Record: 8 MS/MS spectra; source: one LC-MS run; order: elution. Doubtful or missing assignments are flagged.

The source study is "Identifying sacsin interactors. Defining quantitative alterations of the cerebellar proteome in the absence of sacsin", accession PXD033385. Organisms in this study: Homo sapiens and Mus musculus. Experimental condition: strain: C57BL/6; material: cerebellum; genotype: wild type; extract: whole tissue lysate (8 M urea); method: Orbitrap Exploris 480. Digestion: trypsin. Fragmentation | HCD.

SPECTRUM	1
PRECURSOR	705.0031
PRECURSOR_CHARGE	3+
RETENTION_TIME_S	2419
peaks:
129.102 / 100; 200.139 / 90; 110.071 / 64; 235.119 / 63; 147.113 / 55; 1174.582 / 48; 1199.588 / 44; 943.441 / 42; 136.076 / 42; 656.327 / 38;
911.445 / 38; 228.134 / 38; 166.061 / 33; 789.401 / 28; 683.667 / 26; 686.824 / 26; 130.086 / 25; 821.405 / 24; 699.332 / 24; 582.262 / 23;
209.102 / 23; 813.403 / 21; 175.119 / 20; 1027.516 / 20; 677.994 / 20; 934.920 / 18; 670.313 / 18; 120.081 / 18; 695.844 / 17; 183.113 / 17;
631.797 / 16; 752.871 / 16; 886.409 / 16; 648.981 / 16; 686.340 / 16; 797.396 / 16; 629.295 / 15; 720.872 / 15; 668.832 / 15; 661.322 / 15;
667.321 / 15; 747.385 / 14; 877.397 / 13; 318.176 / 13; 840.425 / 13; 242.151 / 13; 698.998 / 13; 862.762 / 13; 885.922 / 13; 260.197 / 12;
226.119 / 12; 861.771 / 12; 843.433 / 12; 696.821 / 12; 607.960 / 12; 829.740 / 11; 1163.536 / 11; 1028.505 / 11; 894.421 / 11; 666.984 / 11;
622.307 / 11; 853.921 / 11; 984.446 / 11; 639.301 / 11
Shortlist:
1. NIDEHANEDVERM(ox)LLGNK [90%]
PTMs: oxidation on M13
Bond coverage: 6 of 17
Protein match: Ras-related protein Rab-10 (RAB10, P61026)
Residues the ladder does not order: N1-I2, A6-L15, G16-N17
Assigned peaks: imm. H at 110.071, y1-18 at 129.102, y1-17 at 130.086, y1 at 147.113, a2 at 200.139, b2 at 228.134, y3 at 318.176, y16(3+) at 629.295, prec-64(3+) at 683.667, prec-18(3+) at 698.998, prec-17(3+) at 699.332, y13-64(2+) at 720.872, y13(2+) at 752.871, y14-64(2+) at 789.401, y14(2+) at 821.405, y15-64(2+) at 853.921, y15(2+) at 885.922, y16-64(2+) at 911.445, y16-17(2+) at 934.920, y16(2+) at 943.441

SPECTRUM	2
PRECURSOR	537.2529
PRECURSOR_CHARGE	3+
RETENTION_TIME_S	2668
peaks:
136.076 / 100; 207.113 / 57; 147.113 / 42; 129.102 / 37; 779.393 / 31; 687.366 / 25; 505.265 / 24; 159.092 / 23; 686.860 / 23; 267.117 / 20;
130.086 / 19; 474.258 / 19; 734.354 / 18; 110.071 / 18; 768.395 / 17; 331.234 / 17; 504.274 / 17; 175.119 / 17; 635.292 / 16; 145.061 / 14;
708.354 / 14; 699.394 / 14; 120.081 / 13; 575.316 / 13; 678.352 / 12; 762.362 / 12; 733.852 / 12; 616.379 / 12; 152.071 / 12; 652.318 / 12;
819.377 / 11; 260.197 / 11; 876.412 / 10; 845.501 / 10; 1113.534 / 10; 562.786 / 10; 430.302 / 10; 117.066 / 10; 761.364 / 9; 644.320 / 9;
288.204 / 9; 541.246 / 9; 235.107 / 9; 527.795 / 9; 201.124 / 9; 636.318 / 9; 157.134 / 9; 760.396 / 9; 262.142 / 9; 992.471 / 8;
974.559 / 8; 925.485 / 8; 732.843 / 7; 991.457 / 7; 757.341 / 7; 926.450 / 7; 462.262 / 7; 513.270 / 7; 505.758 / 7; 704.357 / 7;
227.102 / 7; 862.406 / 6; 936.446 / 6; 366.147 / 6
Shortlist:
1. KMDLM(ox)VGDEASELR [55%]
2. KM(ox)DLMVGDEASELR [35%]
Protein match: Isoform 2 of Actin-related protein 2 (ACTR2, P61160-2)
Assigned peaks (best match): y1 at 175.119, y2 at 288.204, y4 at 504.274, y5 at 575.316, b5 at 635.292, y6 at 704.357, b6 at 734.354, y7 at 819.377, y8 at 876.412

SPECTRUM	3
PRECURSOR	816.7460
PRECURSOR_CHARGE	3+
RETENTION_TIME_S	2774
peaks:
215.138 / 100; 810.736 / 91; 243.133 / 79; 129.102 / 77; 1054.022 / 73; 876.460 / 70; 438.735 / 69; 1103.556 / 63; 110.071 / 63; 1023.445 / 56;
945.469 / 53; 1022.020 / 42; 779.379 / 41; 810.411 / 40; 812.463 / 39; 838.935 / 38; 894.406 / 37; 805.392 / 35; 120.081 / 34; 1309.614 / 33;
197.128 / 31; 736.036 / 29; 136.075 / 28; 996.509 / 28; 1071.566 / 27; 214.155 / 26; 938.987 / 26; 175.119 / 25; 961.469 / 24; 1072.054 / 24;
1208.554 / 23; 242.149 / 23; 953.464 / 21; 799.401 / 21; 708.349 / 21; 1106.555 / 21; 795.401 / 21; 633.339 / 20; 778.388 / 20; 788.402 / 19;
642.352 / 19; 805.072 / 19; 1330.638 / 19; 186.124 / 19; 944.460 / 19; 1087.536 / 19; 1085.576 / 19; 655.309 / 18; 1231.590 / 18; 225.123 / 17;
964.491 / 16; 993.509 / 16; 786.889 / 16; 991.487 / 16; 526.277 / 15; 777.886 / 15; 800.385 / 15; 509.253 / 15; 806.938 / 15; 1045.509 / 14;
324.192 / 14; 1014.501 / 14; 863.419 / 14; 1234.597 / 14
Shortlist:
1. ELVDDSITNVKKDDPM(ox)LLSSGR [99%]
PTMs: oxidation on M16
Bond coverage: 11 of 21
Protein match: Protein-L-isoaspartate(D-aspartate) O-methyltransferase (Pcmt1, P23506)
Residues the ladder does not order: E1-L2, S6-I7, N9-K11, K12-D13, P15-L18, S19-G21
Assigned peaks: y1 at 175.119, a2 at 215.138, b2-18 at 225.123, b2 at 243.133, b3-18 at 324.192, y8(2+) at 438.735, y20(3+) at 736.036, b14-18(2+) at 777.886, b14-17(2+) at 778.388, b14(2+) at 786.889, y14(2+) at 788.402, y15-64(2+) at 806.938, prec-18(3+) at 810.736, y8-64 at 812.463, y15(2+) at 838.935, y8 at 876.460, y17(2+) at 938.987, y9 at 991.487, y18(2+) at 996.509, b18(2+) at 1022.020, y19-17(2+) at 1045.509, y19(2+) at 1054.022, y20(2+) at 1103.556, y11 at 1234.597

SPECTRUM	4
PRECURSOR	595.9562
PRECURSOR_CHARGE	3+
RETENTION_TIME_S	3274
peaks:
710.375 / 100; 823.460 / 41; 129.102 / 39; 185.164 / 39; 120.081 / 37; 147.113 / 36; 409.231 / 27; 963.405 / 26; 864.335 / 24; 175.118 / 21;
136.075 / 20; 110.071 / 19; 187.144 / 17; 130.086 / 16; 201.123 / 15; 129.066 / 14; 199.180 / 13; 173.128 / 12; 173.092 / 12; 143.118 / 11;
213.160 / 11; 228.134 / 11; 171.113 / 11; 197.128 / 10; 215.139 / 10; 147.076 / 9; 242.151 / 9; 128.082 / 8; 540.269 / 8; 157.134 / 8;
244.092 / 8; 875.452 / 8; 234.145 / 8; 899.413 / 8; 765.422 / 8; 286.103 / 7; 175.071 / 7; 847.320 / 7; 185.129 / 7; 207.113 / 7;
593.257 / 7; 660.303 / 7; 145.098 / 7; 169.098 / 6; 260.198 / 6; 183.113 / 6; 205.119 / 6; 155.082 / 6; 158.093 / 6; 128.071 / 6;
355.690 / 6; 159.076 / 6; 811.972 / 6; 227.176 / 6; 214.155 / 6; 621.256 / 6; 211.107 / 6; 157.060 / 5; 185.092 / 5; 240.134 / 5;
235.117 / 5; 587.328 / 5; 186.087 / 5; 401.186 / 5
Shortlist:
1. SSEM(ox)GIENVILGMPHR [99%]
PTMs: oxidation on M4
Bond coverage: 8 of 15
Residues the ladder does not order: E3-I6, E7-N8, L11-G12, P14-H15
Assigned peaks: imm. H at 110.071, a2 at 147.076, b2-18 at 157.060, y1-17 at 158.093, b2 at 175.071, y1 at 175.118, y3(2+) at 205.119, b3-18 at 286.103, y6(2+) at 355.690, y3 at 409.231, y4 at 540.269, a6 at 593.257, b6 at 621.256, y6 at 710.375, y7 at 823.460, b8-17 at 847.320, b8 at 864.335, b9-64 at 899.413, b9 at 963.405

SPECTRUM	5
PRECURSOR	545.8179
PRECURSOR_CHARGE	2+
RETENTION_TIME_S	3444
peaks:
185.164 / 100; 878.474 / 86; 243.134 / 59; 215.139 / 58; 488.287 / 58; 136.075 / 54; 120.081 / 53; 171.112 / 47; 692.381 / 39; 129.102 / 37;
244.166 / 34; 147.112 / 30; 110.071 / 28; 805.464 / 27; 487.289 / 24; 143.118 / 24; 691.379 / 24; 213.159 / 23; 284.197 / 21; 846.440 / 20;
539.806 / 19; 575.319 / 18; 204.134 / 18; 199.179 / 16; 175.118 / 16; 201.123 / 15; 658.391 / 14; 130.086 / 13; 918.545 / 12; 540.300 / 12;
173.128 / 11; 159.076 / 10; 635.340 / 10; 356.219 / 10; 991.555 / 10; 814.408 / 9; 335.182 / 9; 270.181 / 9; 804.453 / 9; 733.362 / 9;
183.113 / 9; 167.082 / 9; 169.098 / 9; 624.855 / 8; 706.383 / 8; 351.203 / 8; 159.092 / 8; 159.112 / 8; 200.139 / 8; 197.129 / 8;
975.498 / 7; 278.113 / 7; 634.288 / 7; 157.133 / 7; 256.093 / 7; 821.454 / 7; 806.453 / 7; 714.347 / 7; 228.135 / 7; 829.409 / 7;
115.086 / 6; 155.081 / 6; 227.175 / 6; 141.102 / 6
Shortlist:
1. VIGYGLPFPK [99%]
PTMs: none
Bond coverage: 7 of 9
Protein match: DnaJ homolog subfamily B member 4 (Dnajb4, Q9D832)
Residues the ladder does not order: G5-L6, P7-F8
Assigned peaks: imm. F at 120.081, y1-18 at 129.102, y1-17 at 130.086, imm. Y at 136.075, y1 at 147.112, a2 at 185.164, b2 at 213.159, y2 at 244.166, b3 at 270.181, internal GYG at 278.113, y4 at 488.287, y6 at 658.391, y7 at 821.454, y8 at 878.474, y9 at 991.555

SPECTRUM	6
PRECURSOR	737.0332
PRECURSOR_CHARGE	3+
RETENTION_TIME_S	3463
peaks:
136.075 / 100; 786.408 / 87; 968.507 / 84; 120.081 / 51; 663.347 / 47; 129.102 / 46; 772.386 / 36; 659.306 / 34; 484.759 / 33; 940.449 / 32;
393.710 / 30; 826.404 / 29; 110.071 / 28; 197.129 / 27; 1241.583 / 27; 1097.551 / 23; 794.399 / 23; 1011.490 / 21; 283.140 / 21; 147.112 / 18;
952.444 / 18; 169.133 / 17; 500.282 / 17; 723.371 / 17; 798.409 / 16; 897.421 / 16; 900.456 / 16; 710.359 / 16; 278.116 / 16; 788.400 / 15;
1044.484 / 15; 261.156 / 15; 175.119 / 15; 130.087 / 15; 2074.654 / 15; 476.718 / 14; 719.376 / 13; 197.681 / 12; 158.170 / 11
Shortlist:
1. RLETYYNATEPVISFYDK [99%]
PTMs: none
Bond coverage: 10 of 17
Protein match: Adenylate kinase isoenzyme 1 (Ak1, Q9R0Y5)
Residues the ladder does not order: R1-T4, P11-V12, S14-D17
Assigned peaks: imm. F at 120.081, y1-18 at 129.102, y1-17 at 130.087, imm. Y at 136.075, y1 at 147.112, internal PV-28 at 169.133, internal PV at 197.129, y8(2+) at 484.759, b4 at 500.282, y5 at 659.306, b5 at 663.347, b12-18(2+) at 710.359, y6 at 772.386, a6 at 798.409, b6 at 826.404, y15-17(2+) at 897.421, b7 at 940.449, y8 at 968.507, b8 at 1011.490, y9 at 1097.551, b10 at 1241.583

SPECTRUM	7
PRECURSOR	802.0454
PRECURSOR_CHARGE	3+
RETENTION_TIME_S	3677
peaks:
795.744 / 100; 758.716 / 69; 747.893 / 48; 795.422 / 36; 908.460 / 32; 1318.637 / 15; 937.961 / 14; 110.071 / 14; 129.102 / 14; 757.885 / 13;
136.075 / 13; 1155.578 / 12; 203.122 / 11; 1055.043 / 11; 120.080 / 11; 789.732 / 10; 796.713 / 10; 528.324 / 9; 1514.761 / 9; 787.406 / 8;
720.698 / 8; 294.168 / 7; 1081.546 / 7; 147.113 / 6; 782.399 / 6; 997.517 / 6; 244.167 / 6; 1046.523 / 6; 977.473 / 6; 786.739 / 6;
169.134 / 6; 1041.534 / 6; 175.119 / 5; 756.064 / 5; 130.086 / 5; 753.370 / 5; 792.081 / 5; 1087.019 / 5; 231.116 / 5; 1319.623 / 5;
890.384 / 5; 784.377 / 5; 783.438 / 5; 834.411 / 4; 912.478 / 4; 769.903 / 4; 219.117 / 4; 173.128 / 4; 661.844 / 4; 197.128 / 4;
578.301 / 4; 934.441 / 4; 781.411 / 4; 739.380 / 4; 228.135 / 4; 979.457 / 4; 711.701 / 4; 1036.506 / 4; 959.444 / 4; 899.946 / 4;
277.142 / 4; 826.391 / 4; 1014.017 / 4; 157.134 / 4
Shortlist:
1. MVM(ox)NNGLNPVYNEESFVFRK [85%]
PTMs: oxidation on M3
Bond coverage: 10 of 19
Residues the ladder does not order: M1-V2, G6-N8, P9-V10, S15-R19
Assigned peaks: imm. F at 120.080, y1-18 at 129.102, y1-17 at 130.086, imm. Y at 136.075, y1 at 147.113, a2 at 203.122, b2 at 231.116, y9(2+) at 578.301, y12(2+) at 757.885, y6 at 783.438, b8-64 at 826.391, b8 at 890.384, y15(2+) at 899.946, y7 at 912.478, y17(2+) at 1014.017, y8 at 1041.534, y9 at 1155.578, y10 at 1318.637, y12 at 1514.761

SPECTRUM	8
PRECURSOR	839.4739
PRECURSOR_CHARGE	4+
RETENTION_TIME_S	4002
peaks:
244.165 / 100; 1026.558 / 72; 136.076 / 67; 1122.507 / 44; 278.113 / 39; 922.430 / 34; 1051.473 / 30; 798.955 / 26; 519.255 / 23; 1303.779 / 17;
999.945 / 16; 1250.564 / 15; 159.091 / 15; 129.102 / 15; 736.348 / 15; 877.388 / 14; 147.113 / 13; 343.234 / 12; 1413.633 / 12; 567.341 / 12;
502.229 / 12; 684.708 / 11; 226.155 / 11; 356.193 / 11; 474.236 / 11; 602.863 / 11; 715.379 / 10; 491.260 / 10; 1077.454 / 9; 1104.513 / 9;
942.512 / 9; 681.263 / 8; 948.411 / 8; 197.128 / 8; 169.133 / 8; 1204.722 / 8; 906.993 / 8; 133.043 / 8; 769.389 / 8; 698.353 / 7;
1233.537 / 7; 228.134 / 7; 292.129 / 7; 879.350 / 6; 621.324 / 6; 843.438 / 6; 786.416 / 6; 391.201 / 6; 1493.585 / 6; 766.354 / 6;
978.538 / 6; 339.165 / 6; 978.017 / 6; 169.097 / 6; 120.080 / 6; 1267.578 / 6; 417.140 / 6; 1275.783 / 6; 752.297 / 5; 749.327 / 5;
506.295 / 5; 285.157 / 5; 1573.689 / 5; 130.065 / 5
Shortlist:
1. GVAGALRPLLQGAVPAASEPPVLDVKRPFLC(cam)R [90%]
PTMs: carbamidomethylation on C31
Bond coverage: 9 of 31
Protein match: Cytochrome b-c1 complex subunit Rieske, mitochondrial (Uqcrfs1, Q9CR68)
Residues the ladder does not order: G1-A3, L6-G12, P15-A16, S18-E19, P20-R32
Assigned peaks: imm. F at 120.080, a2 at 129.102, imm. C(cam) at 133.043, b3 at 228.134, b4 at 285.157, b5 at 356.193, b12(2+) at 567.341, b13(2+) at 602.863, y18(3+) at 684.708, y13(2+) at 798.955, y15(2+) at 906.993, y16(2+) at 942.512, y18(2+) at 1026.558, b13 at 1204.722, a14 at 1275.783, b14 at 1303.779